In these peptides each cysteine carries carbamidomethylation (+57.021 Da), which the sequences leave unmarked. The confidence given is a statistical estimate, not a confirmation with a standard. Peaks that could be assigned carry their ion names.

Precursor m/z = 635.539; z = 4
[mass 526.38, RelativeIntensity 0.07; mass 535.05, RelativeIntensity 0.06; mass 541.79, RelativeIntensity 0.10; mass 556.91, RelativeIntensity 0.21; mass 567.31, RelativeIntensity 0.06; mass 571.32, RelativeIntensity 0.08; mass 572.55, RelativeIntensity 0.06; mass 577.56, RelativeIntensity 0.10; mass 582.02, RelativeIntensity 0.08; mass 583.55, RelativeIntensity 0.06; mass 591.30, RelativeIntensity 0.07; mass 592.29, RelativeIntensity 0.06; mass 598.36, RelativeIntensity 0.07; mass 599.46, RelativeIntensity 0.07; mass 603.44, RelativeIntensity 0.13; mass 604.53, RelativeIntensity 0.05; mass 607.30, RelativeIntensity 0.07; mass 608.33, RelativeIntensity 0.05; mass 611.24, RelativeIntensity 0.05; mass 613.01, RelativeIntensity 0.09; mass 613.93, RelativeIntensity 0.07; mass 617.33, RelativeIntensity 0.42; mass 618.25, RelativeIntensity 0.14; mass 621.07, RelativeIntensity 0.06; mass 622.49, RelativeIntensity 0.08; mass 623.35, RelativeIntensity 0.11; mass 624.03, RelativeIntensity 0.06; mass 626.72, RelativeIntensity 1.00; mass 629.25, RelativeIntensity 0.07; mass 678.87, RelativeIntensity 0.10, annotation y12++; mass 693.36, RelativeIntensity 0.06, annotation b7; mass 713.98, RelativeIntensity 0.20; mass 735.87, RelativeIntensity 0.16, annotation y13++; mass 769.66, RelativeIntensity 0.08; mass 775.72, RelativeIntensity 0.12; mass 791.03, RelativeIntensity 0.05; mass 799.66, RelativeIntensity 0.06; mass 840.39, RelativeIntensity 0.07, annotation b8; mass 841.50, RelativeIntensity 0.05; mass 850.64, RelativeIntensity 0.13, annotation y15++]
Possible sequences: {"TIGHGQVFTQNSSYSHHENTHTG": "90%"}
Modified residues: none
Elemental formula: C107H155N35O38
Intensity explained: 11%
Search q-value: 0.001

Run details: Conditions of this sample: run type: standard; material: synthetic tryptic peptide pool. Precursors were fragmented using CID; instrument: Orbitrap Fusion ETD. MS2 resolution: low (0.5 m/z tolerance). The sample consists of synthetic peptides.